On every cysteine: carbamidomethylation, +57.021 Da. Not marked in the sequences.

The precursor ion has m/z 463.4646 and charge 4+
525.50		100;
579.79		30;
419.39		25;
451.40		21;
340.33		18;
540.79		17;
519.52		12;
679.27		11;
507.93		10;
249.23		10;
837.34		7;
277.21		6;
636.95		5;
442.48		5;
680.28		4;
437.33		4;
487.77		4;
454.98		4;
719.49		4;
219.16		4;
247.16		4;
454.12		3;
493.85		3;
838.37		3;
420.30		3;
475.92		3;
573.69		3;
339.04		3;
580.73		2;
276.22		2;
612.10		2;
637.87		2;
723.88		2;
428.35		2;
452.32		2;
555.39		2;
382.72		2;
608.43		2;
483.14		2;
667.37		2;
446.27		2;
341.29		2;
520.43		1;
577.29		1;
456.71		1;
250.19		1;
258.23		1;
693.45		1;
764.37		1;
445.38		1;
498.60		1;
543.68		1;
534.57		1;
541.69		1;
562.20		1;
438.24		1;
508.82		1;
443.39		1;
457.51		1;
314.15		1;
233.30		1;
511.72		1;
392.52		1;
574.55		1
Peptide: CAPHLGGAHIPYDGEEK
Est. probability: 0.90
Modifications: only the fixed ones
Molecular formula: C80H119N23O26S
Explained intensity: 27%
Bond coverage: 7 of 16
Fragment ions:
276.22  y2
451.40  b9^2
475.92  y8^2
507.93  b10^2
540.79  y15^3
579.79  y10^2
636.95  y12^2
723.88  b14^2
837.34  y7
838.37  y7 isotope

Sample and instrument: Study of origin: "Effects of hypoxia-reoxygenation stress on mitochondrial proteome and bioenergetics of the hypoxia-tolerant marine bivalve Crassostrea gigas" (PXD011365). Material from Magallana gigas was analysed. Sample details: material: gill mitochondria; extract: phosphoprotein-enriched mitochondrial proteins. Digestion protease: trypsin. Fragment tolerance: 0.5 m/z.